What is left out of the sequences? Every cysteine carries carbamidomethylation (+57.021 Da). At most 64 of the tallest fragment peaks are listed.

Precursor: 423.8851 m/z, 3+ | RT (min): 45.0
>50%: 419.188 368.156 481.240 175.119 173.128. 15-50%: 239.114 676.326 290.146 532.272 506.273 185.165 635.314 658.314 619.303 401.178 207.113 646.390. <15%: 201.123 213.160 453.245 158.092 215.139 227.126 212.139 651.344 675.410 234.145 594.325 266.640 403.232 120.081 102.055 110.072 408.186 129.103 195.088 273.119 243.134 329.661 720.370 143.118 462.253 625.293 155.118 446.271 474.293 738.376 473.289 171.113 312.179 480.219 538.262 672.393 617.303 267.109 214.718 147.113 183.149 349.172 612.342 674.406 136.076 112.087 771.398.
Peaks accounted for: 175.119 -> y1, 290.146 -> y2, 419.188 -> y3, 532.272 -> y4, 266.640 -> y4++, 619.303 -> y5, 676.326 -> y6, 239.114 -> b2, 368.156 -> b3, 481.240 -> b4, 594.325 -> b5, 651.344 -> b6, 738.376 -> b7, 158.092 -> y1-NH3, 273.119 -> y2-NH3, 401.178 -> y3-H2O, 658.314 -> y6-H2O, 329.661 -> y6-H2O++, 771.398 -> y7-H2O, 720.370 -> b7-H2O, 453.245 -> a4, 143.118 -> int(LG-CO), 171.113 -> int(LG), 173.128 -> int(SL-CO), 201.123 -> int(SL), 215.139 -> int(EI-CO), 243.134 -> int(EI), 267.109 -> int(HE), 102.055 -> E immonium, 110.072 -> H immonium, 112.087 -> R-NH3 immonium
Candidate peptides:
1) THEILGSLEDR (99%)
Modifications: none; Formula: C53H88N16O20; Error: -2.1 ppm; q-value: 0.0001; Species: Mus musculus; Precursor neutral mass: 1268.633 Da

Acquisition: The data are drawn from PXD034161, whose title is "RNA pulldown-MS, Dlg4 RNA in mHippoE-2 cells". In terms of species, the sample is from Mus musculus. Sample details: strain: mHippoE-2; material: hippocampal cell line lysate; extract: RNA pulldown, streptavidin-agarose, biotin elution. Proteolysis was carried out with trypsin. The data come from Q Exactive HF.